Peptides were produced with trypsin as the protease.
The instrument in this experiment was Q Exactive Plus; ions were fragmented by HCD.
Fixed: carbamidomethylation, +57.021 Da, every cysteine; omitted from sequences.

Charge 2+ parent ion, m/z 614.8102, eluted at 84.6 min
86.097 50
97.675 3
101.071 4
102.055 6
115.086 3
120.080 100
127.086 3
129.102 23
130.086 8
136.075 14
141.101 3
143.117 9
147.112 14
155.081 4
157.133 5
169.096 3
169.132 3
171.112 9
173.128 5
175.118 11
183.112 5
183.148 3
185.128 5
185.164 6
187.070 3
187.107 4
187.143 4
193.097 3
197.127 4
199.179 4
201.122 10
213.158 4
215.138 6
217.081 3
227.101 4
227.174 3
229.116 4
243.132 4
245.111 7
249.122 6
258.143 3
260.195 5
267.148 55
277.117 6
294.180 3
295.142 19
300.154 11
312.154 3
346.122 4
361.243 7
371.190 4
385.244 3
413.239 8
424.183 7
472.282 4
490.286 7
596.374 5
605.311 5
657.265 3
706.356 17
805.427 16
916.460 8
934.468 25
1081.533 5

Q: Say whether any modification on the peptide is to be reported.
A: No, there is none to report.

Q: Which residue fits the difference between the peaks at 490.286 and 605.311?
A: The residue matching the gap of 115.025 is aspartate (D), residue mass 115.027.

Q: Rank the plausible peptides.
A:
1. FFEVTDETLK: firm, 99%

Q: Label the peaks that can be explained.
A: y(1) (147.112) | y(2) (260.195) | y(3) (361.243) | y(4) (490.286) | y(5) (605.311) | y(6) (706.356) | y(7) (805.427) | y(8) (934.468) | y(9) (1081.533) | b(2) (295.142) | b(3) (424.183) | y(1)-18 (129.102) | y(1)-17 (130.086) | y(8)-18 (916.460) | a(2) (267.148) | internal VT-28 (173.128) | internal VT-18 (183.112) | internal TL-28 (187.143) | internal TL-18 (197.127) | internal VT (201.122) | internal TL (215.138) | internal TD (217.081) | internal EV (229.116) | internal FE-28 (249.122) | internal FE (277.117) | internal TDE (346.122) | imm. L/I (86.097) | imm. E (102.055) | imm. F (120.080)

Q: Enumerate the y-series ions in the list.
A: y1, y2, y3, y4, y5, y6, y7, y8 and y9.

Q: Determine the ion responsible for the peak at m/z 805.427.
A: The ion y(7) accounts for m/z 805.427: the last 7 residues (VTDETLK), charge 1+.

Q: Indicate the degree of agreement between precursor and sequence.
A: The m/z calculates to 614.8084, so the error is +2.9 ppm.

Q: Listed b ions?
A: b2 and b3.